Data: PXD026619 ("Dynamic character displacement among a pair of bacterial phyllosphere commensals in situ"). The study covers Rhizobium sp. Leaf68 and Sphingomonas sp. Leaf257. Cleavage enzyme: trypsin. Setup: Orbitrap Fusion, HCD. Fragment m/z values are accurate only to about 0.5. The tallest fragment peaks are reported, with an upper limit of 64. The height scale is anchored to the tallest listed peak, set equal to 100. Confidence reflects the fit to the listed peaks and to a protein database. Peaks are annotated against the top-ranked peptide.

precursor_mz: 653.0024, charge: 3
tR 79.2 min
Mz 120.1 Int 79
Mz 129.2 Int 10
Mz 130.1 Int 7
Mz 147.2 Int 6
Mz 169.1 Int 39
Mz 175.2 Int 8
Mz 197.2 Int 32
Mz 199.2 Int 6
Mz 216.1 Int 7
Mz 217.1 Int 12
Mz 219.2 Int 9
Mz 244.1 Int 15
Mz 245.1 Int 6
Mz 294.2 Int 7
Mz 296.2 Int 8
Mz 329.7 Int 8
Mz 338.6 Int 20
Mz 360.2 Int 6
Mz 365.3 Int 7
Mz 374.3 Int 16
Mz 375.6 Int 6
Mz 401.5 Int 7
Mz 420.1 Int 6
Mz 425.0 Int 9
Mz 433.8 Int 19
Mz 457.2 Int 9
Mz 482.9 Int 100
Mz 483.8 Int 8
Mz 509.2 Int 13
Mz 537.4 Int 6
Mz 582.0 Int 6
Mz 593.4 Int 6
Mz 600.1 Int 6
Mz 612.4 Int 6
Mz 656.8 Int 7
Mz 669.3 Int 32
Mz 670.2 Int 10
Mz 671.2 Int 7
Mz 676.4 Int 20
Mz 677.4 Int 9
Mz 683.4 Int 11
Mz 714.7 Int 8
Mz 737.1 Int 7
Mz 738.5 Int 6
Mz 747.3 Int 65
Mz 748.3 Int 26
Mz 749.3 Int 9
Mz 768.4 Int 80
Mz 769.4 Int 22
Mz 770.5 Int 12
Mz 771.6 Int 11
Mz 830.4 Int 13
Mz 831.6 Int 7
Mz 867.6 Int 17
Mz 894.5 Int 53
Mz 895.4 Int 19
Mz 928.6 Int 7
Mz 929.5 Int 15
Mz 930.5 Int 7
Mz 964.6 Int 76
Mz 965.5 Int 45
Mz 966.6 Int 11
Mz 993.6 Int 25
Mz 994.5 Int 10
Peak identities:
y1 +K 147.2
y2 +F 294.2
y3 +A 365.3
y5 +GS 509.2
y6 +C(+57.02) 669.3
y7 +V 768.4
y9 +PV 964.6
y9^2 482.9
b6 676.4
b6^2 338.6
b7 +A 747.3
b7^2 374.3
b8 +F 894.5
b9 +V 993.6
y1-18 129.2
b2-17 169.1
Imm-F 120.1
y6 isotope 670.2
b6 isotope 677.4
b7 isotope 748.3
y7 isotope 769.4
b8 isotope 895.4
y9 isotope 965.5
b9 isotope 994.5
Leading candidate: KGTLEM(+15.99)AFVPVVC(+57.02)GSAFK
Match confidence: very strong
Formula: C88H141N21O25S2
Monoisotopic mass: 1955.9849 Da
Precursor mass error: +0.2 ppm
Matched intensity: 68%
Backbone bonds with an ion: 10 of 17
Source protein: Elongation factor G (fusA, A0A147J999)
Location: 247-264
Order not fixed by the main ion series: K1-M6, P10-V11, G14-S15